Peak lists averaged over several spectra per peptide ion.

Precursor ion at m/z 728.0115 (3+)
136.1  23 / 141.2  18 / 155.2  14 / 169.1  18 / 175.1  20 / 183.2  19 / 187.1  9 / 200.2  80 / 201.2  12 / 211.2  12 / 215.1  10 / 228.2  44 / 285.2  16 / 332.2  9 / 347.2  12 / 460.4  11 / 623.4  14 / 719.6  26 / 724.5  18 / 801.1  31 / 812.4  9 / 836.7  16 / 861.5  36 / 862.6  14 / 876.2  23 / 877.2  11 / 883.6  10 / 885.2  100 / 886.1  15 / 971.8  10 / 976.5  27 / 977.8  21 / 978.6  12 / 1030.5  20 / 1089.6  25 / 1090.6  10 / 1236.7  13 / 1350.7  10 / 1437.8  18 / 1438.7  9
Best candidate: NLGEPAYSNFLDHTYLGDR (99%)
Modified residues: none
Annotation:
136.1  23 <Y immonium> / 141.2  18 <unassigned> / 155.2  14 <unassigned> / 169.1  18 <unassigned> / 175.1  20 <y1> / 183.2  19 <unassigned> / 187.1  9 <unassigned> / 200.2  80 <a2> / 201.2  12 <unassigned> / 211.2  12 <b2-NH3> / 215.1  10 <unassigned> / 228.2  44 <b2> / 285.2  16 <b3> / 332.2  9 <unassigned> / 347.2  12 <y3> / 460.4  11 <y4> / 623.4  14 <y5> / 719.6  26 <y12++> / 724.5  18 <y6> / 801.1  31 <y13++> / 812.4  9 <unassigned> / 836.7  16 <y14++> / 861.5  36 <y7> / 862.6  14 <y7 iso1> / 876.2  23 <y15-H2O++> / 877.2  11 <unassigned> / 883.6  10 <unassigned> / 885.2  100 <y15++> / 886.1  15 <unassigned> / 971.8  10 <unassigned> / 976.5  27 <y8> / 977.8  21 <unassigned> / 978.6  12 <unassigned> / 1030.5  20 <unassigned> / 1089.6  25 <y9> / 1090.6  10 <y9 iso1> / 1236.7  13 <y10> / 1350.7  10 <y11> / 1437.8  18 <y12> / 1438.7  9 <y12 iso1>

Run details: Sample from Zea mays. For these spectra the fragmentation method was HCD. MS2 resolution: low (0.5 m/z tolerance).